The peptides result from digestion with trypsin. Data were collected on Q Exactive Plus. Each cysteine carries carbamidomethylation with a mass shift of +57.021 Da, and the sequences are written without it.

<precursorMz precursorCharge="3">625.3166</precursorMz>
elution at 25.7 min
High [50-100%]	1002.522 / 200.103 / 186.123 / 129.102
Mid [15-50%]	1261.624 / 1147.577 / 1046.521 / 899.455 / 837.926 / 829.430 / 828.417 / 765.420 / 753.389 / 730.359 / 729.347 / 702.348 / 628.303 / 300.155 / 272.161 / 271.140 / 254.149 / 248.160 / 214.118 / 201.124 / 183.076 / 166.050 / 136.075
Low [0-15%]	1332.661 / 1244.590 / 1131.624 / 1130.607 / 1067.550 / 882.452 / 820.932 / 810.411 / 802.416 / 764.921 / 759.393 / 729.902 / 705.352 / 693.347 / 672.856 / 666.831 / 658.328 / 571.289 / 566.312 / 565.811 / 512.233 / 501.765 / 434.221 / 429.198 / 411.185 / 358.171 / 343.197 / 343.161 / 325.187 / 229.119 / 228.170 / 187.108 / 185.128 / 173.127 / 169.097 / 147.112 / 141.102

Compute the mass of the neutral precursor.
The m/z less the proton mass (1.00728), all multiplied by 3, is 1872.928 Da.

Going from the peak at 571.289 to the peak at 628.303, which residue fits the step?
The gap comes to 57.014. The residue that fits is glycine (G), residue mass 57.021.

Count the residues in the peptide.
It contains 19 residues.

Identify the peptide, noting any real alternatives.
AQASLAANTFAVTGHGETK (almost certain, 99%)

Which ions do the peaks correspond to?
- 129.102: y1-18
- 147.112: y1
- 173.127: int(SL-28)
- 183.076: b2-17
- 185.128: int(LA)
- 200.103: b2
- 201.124: int(SL)
- 248.160: y2
- 254.149: int(ASL-18)
- 271.140: b3
- 272.161: int(ASL)
- 343.197: int(ASLA)
- 358.171: b4
- 434.221: y4
- 571.289: y5
- 628.303: y6
- 666.831: y13^2+
- 693.347: y14-18^2+
- 702.348: y14^2+
- 729.347: y7
- 802.416: y16^2+
- 810.411: b9-18
- 828.417: b9
- 837.926: y17^2+
- 899.455: y9
- 1046.521: b11
- 1147.577: y11
- 1244.590: y12-17
- 1261.624: y12
- 1332.661: y13

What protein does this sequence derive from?
Transcription factor BTF3 (NEZAVI_LOCUS12639, A0A9P0MUR0), residues 74 to 92.

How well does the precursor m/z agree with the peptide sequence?
By calculation the m/z is 625.3183, which means an error of -2.7 ppm.

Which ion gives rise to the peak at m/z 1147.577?
Peak m/z 1147.577 -> y11: the last 11 residues (TFAVTGHGETK), charge 1+.

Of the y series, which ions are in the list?
y1, y2, y4, y5, y6, y7, y9, y11, y12, y13, y14, y16 and y17.